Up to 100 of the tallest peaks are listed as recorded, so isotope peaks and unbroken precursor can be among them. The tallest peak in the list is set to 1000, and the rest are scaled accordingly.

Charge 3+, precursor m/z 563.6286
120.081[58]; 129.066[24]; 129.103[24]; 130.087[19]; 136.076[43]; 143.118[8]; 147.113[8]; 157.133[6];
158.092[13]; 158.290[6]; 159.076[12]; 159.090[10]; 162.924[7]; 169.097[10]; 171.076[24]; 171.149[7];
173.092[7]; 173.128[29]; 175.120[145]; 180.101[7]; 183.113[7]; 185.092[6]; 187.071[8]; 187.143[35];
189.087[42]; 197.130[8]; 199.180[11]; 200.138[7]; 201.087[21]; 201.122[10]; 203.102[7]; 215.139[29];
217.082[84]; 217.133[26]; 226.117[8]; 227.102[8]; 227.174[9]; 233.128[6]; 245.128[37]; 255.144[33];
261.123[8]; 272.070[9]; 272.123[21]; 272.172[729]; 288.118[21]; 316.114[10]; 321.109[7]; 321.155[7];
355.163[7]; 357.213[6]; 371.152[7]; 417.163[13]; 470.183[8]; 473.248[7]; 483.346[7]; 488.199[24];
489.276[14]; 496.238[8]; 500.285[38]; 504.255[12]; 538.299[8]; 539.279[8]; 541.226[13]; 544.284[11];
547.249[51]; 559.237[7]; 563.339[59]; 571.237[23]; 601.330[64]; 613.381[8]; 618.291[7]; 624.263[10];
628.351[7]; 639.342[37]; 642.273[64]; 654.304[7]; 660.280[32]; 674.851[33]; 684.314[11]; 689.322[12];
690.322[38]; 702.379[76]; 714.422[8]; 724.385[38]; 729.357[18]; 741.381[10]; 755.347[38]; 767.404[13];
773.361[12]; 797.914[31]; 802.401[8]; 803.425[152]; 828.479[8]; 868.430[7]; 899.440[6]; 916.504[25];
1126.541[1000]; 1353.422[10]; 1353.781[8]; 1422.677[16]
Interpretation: TDAEAATLITTTIDPR
Chance of being right: 0.99
Mods: none; Theoretical neutral mass: 1687.8628 Da; Precursor error: +0.7 ppm; Matched intensity: 48%; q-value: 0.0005; From protein: Isocitrate lyase (SMACR_04370, A0A8S8ZJP5); Precursor neutral mass: 1687.864 Da; Order taken from the database: T1-D2, I13-D14
Peak annotations: y1-17 at 158.092 | internal DA-28 at 159.076 | internal AT at 173.092 | y1 at 175.120 | internal TT-18 at 185.092 | internal DA at 187.071 | internal TL-28 at 187.143 | a2 at 189.087 | internal TL-18 at 197.130 | internal LI-28 at 199.180 | internal AE at 201.087 | internal TT at 203.102 | internal TL at 215.139 | b2 at 217.082 | internal LI at 227.174 | y2-17 at 255.144 | internal AEA at 272.123 | y2 at 272.172 | b3 at 288.118 | internal DAE at 316.114 | internal AATL at 357.213 | b4 at 417.163 | b5-18 at 470.183 | b5 at 488.199 | y4 at 500.285 | b6-18 at 541.226 | b6 at 559.237 | y5 at 601.330 | y12-17(2+) at 628.351 | b7-18 at 642.273 | b7 at 660.280 | y6 at 702.379 | b8-18 at 755.347 | b8 at 773.361 | y7 at 803.425 | b9-18 at 868.430 | y8 at 916.504

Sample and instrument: The analysed material came from Sordaria macrospora. Experimental condition: material: mycelium; medium: biomalt maize medium (BMM), liquid; time: 3 days growth; extract: anti-TagRFP-T pulldown, in-gel tryptic digest. The proteins were cleaved with trypsin. Spectra were acquired on Q Exactive HF. Fragments with a clear isotope pattern were recalculated as singly charged ions.